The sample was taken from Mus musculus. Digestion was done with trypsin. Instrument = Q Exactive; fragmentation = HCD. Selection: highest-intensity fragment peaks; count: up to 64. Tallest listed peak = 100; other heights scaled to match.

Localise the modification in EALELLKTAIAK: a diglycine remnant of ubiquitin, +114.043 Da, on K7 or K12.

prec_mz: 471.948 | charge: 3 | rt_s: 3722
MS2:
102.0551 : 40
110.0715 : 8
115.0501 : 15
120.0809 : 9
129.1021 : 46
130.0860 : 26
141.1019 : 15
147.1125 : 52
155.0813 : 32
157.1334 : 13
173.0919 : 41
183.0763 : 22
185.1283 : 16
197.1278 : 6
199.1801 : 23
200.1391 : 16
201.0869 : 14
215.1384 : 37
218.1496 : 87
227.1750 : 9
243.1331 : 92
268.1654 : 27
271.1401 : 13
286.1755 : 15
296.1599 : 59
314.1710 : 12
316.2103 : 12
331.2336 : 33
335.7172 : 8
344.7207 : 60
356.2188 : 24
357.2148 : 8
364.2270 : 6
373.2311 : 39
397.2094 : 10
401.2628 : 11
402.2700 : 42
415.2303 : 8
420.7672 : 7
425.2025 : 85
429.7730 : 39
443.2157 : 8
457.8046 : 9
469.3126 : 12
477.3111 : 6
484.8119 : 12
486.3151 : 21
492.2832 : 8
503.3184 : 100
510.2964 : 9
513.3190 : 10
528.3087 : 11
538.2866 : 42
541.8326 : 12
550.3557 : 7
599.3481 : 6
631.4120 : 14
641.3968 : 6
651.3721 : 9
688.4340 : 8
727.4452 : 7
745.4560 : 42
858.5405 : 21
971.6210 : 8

Site: K7. Peptide: EALELLK(+114.04)TAIAK. The modification must be on K7, not on K12, to fit y_1 at 147.1125, y_2 at 218.1496 and y_5 at 503.3184.

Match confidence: 99%
What each peak is:
y_5	503.32
internal LE	243.13
y_2	218.15
b_4-H2O	425.20
b_3-H2O	296.16
y_1	147.11
y_1-H2O	129.10
b_5-H2O	538.29
y_4	402.27
y_6	745.46
a_2	173.09
a_1	102.06
y_6(2+)	373.23
y_7(2+)	429.77
internal LE-CO	215.14
y_3	331.23
y_1-NH3	130.09
internal LEL	356.22
internal LL-CO	199.18
b_2-H2O	183.08
y_7	858.54
y_8(2+)	486.32
y_2-H2O	200.14
internal AL	185.13
a_3	286.18
b_2	201.09
internal AL-CO	157.13
internal LLK(+114.04)	469.31
y_9-H2O(2+)	541.83
b_3	314.17
internal LL	227.18
b_6-H2O	651.37
internal TAIA	357.21
y_8	971.62
internal K(+114.04)TA	415.23
b_4	443.22
y_7-H2O(2+)	420.77
y_6-H2O	727.45
y_8-H2O(2+)	477.31
y_6-H2O(2+)	364.23